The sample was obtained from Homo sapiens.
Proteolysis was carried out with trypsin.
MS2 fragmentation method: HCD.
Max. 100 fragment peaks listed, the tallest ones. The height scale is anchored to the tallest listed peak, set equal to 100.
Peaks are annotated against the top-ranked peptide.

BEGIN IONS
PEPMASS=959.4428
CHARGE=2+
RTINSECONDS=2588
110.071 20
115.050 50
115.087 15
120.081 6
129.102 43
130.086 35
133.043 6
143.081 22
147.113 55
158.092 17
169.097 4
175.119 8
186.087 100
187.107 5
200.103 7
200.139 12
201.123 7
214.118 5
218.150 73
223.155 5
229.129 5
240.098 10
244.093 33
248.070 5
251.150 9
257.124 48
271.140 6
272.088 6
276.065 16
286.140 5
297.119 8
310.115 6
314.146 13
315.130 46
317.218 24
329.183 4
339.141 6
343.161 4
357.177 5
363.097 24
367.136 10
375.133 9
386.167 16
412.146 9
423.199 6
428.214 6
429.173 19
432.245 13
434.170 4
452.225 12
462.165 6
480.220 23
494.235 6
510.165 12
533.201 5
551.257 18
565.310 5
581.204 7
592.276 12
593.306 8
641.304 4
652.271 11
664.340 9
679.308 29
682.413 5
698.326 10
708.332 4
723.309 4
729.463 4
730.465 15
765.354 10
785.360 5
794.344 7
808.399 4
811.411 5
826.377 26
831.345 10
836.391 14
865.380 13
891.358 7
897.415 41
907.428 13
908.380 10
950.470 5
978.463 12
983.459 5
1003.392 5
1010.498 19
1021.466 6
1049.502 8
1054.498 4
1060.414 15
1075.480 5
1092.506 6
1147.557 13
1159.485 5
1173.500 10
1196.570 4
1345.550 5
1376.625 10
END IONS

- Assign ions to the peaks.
  147.11 is y1+ +K, 218.15 is y2+ +A, 317.22 is y3+ +V, 432.25 is y4+ +D, 592.28 is y5+ +C[+57.0215], 679.31 is y6+ +S, 826.38 is y7+ +F, 897.42 is y8+ +A, 1010.50 is y9+ +L, 1147.56 is y10+ +H, 1376.63 is y13+ +GGD, 115.05 is b1+ +[+43.0058]-A, 186.09 is b2+ +A, 257.12 is b3+ +A, 314.15 is b4+ +G, 429.17 is b5+ +D, 908.38 is b10+, 1021.47 is b11+ +L, 1092.51 is b12+ +A, 129.10 is y1-H2O+, 130.09 is y1-NH3+, 200.14 is y2-H2O+, 201.12 is y2-NH3+, 158.09 is a2+, 229.13 is a3+, 115.09 is internal AA-CO, 143.08 is internal AA, 200.10 is internal AAG, 223.16 is internal HL-CO, 244.09 is internal AGD, 248.07 is internal SC[+57.0215], 251.15 is internal HL, 276.07 is internal C[+57.0215]D, 286.14 is internal GDL, 310.12 is internal GDH, 315.13 is internal AAGD, 343.16 is internal GDLG, 357.18 is internal AGDL, 363.10 is internal SC[+57.0215]D, 367.14 is internal GGDH, 375.13 is internal C[+57.0215]DV, 423.20 is internal GDHL, 462.17 is internal SC[+57.0215]DV, 510.17 is internal FSC[+57.0215]D, 110.07 is H immonium, 120.08 is F immonium, 133.04 is C(cam) immonium

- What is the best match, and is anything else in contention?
  [+43.0058]-AAAGDLGGDHLAFSC[+57.0215]DVAK
Confidence: 99%
Also possible: none

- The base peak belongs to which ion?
  The ion b2+ accounts for m/z 186.087: the first 2 residues (AA), charge 1+.